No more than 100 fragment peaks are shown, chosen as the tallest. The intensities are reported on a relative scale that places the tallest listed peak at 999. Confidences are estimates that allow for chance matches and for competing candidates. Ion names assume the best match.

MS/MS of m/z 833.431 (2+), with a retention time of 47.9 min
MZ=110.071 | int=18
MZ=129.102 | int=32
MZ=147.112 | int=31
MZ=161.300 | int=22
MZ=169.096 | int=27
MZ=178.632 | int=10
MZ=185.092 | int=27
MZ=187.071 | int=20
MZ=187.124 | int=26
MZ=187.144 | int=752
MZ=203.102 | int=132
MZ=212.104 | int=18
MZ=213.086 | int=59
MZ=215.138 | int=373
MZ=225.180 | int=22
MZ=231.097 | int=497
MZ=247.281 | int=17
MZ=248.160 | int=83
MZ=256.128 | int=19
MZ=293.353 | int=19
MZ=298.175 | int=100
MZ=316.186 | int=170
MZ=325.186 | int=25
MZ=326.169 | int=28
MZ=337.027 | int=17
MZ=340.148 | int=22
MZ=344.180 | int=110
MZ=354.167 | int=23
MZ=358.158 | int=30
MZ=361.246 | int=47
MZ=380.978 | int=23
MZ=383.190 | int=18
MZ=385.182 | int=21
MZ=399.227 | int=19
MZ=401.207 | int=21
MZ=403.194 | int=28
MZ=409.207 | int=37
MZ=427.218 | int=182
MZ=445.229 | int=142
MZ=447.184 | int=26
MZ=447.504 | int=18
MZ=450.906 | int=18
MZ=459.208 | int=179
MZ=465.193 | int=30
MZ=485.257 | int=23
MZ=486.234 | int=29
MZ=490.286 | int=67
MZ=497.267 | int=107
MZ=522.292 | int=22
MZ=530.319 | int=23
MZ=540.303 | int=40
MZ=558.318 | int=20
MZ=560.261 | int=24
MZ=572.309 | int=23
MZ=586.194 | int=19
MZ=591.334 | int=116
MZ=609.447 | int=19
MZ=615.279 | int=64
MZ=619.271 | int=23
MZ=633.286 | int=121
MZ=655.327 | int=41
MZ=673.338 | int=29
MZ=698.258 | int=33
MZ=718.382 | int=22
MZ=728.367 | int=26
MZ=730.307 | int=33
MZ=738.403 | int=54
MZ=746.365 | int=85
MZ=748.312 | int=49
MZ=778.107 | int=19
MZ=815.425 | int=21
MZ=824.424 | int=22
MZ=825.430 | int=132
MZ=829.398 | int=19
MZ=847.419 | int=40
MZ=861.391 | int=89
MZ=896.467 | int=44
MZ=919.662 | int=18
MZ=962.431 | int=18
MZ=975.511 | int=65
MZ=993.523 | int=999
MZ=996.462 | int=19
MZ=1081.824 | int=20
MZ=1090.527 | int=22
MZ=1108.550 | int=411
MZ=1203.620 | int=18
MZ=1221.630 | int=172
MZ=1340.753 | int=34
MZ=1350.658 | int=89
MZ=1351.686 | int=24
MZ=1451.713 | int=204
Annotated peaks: 993.523 (y9); 187.144 (a2); 231.097 (TE internal); 1108.550 (y10); 215.138 (b2); 1451.713 (y13); 427.218 (b4-H2O); 459.208 (TELD internal); 1221.630 (y11); 316.186 (b3); 445.229 (b4); 203.102 (TE-CO internal); 825.430 (y7); 633.286 (PASFTE internal); 591.334 (y5); 344.180 (ITE internal); 497.267 (y9 2+); 298.175 (b3-H2O); 248.160 (y2); 490.286 (y4); 975.511 (y9-H2O); 213.086 (DP internal); 738.403 (y6); 361.246 (y3); 896.467 (y8); 655.327 (b6-H2O); 540.303 (b5-H2O); 129.102 (y1-H2O); 147.112 (y1); 465.193 (SFTE internal); 358.158 (ELD internal); 673.338 (b6); 326.169 (LDP internal); 403.194 (PASF internal); 185.092 (DP-CO internal); 169.096 (PA internal); 530.319 (a5); 824.424 (precursor-H2O 2+); 340.148 (ELD-H2O internal); 1090.527 (y10-H2O); 558.318 (b5); 256.128 (PAS internal); 1203.620 (y11-H2O)
Potential peptides: {"TITELDPASFTEITK": "99%"}
PTMs: none; Chemical formula: C74H120N16O27

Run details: The sample: run type: standard. The data were collected using HCD fragmentation. Material: synthetic peptides.